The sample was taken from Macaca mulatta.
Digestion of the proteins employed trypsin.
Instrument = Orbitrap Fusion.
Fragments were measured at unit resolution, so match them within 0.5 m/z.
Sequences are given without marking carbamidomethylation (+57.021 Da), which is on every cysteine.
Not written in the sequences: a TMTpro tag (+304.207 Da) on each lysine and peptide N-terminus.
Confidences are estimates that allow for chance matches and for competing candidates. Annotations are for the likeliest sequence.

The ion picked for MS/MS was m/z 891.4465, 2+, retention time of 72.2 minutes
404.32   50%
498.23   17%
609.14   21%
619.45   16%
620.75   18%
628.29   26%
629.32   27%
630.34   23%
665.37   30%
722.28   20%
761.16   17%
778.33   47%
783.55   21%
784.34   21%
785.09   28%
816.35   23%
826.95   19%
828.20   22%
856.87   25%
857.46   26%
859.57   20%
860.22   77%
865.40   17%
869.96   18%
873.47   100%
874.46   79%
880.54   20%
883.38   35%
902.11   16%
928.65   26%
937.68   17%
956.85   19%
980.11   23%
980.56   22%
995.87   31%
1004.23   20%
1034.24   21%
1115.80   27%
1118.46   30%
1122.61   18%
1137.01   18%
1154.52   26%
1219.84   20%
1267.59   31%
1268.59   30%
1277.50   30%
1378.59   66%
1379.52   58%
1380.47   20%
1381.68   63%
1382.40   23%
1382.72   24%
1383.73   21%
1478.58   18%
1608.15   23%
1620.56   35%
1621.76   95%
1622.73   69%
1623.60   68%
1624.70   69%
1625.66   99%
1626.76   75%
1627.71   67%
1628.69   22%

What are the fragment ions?
404.32 (b1), 498.23 (y4-NH3), 628.29 (y5), 665.37 (b3), 778.33 (b4), 865.40 (b5), 883.38 (parent-NH3++), 1154.52 (b7), 1267.59 (b8), 1268.59 (b8 iso1), 1277.50 (y10), 1378.59 (y11), 1379.52 (y11 iso1), 1381.68 (b9), 1478.58 (b10)

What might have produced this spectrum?
VTCLSCELNPER (secure)